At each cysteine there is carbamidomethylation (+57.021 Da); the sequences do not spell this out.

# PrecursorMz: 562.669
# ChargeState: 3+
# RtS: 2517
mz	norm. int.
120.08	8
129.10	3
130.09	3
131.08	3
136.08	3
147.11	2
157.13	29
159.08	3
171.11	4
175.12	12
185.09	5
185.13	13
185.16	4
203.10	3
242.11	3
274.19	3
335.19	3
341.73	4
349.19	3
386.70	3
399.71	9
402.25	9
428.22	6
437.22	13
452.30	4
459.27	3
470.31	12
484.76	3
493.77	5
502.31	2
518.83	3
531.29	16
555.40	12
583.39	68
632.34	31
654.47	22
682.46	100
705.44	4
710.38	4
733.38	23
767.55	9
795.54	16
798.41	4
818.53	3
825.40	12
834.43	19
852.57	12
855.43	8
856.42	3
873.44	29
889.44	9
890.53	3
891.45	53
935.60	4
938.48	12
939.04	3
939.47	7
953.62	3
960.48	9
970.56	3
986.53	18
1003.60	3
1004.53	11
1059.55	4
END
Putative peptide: RLISIVIGTTTEQVR
Assignment confidence: firm
Calculated monoisotopic mass: 1684.9836 Da | Backbone bonds with an ion: 11 of 14 | Order not shown by the fragments: R1-S4
Peak labels: b6 at 682.46, b5 at 583.39, y8 at 891.45, y5 at 632.34, y8-H2O at 873.44, y6 at 733.38, a6 at 654.47, y7 at 834.43, y9-H2O at 986.53, y4 at 531.29, b7 at 795.54, y8-H2O²⁺ at 437.22, b8 at 852.57, a5 at 555.40, b4 at 470.31, y1 at 175.12, y9 at 1004.53, a7 at 767.55, y3 at 402.25, y9-H2O²⁺ at 493.77, internal TT-H2O at 185.09, b9-H2O at 935.60, internal IG at 171.11, b6²⁺ at 341.73, b4-H2O at 452.30, b10-H2O²⁺ at 518.83, y2 at 274.19, internal GT at 159.08, internal TT at 203.10, internal GT-CO at 131.08, b9 at 953.62

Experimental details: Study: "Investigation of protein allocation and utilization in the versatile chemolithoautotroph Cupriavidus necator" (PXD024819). Organism: Cupriavidus necator H16. Conditions of this sample: strain: H16 (DSM 428); genome: GCA_000009285.2; material: whole cells; setting: chemostat steady state; medium: minimal medium, ammonium limitation (fructose carbon source); dilution rate: 0.20 per hour. The digest was prepared with trypsin. MS/MS on Q Exactive HF, fragmentation by HCD.